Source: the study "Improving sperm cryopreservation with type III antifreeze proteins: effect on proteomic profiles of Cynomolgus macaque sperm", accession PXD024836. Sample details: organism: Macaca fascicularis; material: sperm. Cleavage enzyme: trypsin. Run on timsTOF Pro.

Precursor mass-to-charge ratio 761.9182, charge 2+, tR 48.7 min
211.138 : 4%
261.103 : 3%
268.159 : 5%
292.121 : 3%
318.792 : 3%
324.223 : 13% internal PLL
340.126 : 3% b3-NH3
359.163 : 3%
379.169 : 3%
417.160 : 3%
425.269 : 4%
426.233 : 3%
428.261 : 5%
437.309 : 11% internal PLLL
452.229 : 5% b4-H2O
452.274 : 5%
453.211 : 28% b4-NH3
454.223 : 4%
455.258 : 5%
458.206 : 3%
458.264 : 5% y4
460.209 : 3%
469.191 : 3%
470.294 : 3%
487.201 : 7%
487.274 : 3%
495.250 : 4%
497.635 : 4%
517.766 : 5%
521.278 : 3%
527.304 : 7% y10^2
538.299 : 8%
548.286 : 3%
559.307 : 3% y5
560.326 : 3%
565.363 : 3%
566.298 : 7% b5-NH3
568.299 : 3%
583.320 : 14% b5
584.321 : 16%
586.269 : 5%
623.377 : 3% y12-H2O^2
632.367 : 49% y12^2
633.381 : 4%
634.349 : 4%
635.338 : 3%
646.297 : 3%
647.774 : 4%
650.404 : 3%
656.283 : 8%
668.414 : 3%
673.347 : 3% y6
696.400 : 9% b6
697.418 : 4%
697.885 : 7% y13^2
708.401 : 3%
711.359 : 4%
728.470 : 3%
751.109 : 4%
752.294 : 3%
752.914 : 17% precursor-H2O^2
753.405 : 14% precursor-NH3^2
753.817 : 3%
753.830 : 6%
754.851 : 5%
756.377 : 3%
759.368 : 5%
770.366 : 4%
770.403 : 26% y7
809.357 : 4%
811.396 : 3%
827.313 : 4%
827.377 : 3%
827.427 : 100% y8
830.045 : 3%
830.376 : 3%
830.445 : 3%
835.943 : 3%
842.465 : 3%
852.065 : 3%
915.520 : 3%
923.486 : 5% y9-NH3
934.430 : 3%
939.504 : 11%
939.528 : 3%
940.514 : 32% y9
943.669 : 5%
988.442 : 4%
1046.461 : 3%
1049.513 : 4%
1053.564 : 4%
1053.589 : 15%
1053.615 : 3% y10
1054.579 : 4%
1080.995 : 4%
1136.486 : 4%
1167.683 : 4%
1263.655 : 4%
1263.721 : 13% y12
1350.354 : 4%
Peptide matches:
1) QMPLLLGPNTPVSR - almost certain
Elemental formula: C67H115N19O19S
Backbone bonds with an ion: 9 of 13
Neutral mass: 1521.822 Da
Specificity: one end was not made by the enzyme
Stretches of unproven order: P3-L4, P11-R14